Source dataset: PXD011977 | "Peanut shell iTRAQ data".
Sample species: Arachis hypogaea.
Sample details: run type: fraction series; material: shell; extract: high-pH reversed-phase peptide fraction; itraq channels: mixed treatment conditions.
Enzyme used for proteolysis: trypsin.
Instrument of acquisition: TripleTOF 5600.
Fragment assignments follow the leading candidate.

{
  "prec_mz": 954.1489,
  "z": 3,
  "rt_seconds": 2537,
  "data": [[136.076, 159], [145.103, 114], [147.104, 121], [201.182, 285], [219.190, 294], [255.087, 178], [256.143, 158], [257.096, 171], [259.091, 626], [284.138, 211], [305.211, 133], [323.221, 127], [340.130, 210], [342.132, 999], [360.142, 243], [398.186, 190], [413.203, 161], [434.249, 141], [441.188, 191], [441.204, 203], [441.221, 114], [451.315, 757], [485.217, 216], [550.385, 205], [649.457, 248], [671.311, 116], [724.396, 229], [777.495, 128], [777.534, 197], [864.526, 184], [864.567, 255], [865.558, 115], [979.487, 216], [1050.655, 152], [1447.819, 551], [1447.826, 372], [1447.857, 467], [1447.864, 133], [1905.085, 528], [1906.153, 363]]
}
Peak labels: 434.249 -> b1, 136.076 -> imm. Y, 305.211 -> cleaved tag
Likeliest peptide: [+304.2054]-ETEEADPIYAQLSHDVNENLLR
Posterior probability: 60%
Runners-up: [+304.2054]-ENMDGNFAASLRNENMDPVK[+304.2054], 10%
Observed mass: 2859.425 Da